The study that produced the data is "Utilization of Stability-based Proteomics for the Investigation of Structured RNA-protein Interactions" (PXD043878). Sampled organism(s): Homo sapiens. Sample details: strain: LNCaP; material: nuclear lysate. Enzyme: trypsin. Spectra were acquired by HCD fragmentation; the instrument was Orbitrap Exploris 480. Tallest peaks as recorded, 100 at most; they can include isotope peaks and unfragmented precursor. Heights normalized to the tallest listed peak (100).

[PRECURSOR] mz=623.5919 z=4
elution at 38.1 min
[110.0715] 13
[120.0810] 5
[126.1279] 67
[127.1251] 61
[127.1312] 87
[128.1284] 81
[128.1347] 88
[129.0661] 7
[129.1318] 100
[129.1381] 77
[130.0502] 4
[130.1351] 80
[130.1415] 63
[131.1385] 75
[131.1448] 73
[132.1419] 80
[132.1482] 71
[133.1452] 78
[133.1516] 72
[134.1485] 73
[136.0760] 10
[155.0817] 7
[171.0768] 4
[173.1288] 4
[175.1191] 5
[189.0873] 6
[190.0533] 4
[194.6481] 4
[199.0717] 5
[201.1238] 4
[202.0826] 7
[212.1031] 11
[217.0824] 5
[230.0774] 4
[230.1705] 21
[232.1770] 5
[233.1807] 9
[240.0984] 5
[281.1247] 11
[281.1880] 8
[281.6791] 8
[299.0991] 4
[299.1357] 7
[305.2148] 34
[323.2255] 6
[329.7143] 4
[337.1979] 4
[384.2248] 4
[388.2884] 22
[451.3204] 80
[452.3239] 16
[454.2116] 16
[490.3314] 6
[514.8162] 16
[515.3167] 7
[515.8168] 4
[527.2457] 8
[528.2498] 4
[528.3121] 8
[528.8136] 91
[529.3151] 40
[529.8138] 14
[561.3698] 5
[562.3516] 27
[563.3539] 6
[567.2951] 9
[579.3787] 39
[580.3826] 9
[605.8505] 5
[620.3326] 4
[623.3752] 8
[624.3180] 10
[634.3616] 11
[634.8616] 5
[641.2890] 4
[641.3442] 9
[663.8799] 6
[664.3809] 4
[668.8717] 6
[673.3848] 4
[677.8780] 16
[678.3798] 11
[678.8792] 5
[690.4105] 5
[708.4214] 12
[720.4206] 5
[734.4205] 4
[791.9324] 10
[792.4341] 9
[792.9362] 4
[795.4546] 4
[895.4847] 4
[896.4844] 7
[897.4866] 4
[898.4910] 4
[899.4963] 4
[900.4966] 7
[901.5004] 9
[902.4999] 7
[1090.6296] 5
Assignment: [+304.2071]-C[+45.9877]IGK[+304.2071]PGGSLDNSEQK[+304.2071] (99%)
PTMs: a TMTpro tag on the N-terminus, methylthio (MMTS) blocking on C1, a TMTpro tag on K4 and a TMTpro tag on K15; Formula: C87[13C]21H182N22[15N]6O33S2; Monoisotopic mass: 2490.3392 Da; Share of listed intensity explained: 86%; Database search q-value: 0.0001; Species: Homo sapiens; Precursor neutral mass: 2490.338 Da; Residues whose order the peaks leave open: G3-K4, P5-G6
Marked peaks: 129.13 -> reporter ion, 528.81 -> b4++, 128.13 -> reporter ion, 127.13 -> reporter ion, 128.13 -> reporter ion, 451.32 -> y1+, 130.14 -> reporter ion, 132.14 -> reporter ion, 133.15 -> reporter ion, 129.14 -> reporter ion, 131.14 -> reporter ion, 131.14 -> reporter ion, 134.15 -> reporter ion, 133.15 -> reporter ion, 132.15 -> reporter ion, 126.13 -> reporter ion, 130.14 -> reporter ion, 127.13 -> reporter ion, 529.32 -> b4++ M+1, 579.38 -> y2+, 305.21 -> whole tag, 562.35 -> y2-NH3+, 454.21 -> b1+, 677.88 -> b8++, 452.32 -> y1+ M+1, 529.81 -> b4++ M+2, 708.42 -> y3+, 678.38 -> b8++ M+1, 212.10 -> internal PGG, 634.36 -> b7++, 791.93 -> b10++, 567.30 -> b2+, 792.43 -> b10++ M+1, 580.38 -> y2+ M+1, 527.25 -> internal PGGSLD, 281.68 -> y2-NH3++, 202.08 -> internal NS, 299.14 -> internal PGGS, 155.08 -> internal PG, 490.33 -> internal GK[+304.2071], 668.87 -> b8-H2O++, 189.09 -> internal SE-CO, 563.35 -> y2-NH3+ M+1, 634.86 -> b7++ M+1, 690.41 -> y3-H2O+, 217.08 -> internal SE, 605.85 -> b6++, 199.07 -> internal SE-H2O, 678.88 -> b8++ M+2, 561.37 -> y2-H2O+, 173.13 -> internal SL-CO, 230.08 -> internal DN, 795.45 -> y4+, 734.42 -> b9++, 528.25 -> internal PGGSLD M+1, 201.12 -> internal SL, 792.94 -> b10++ M+2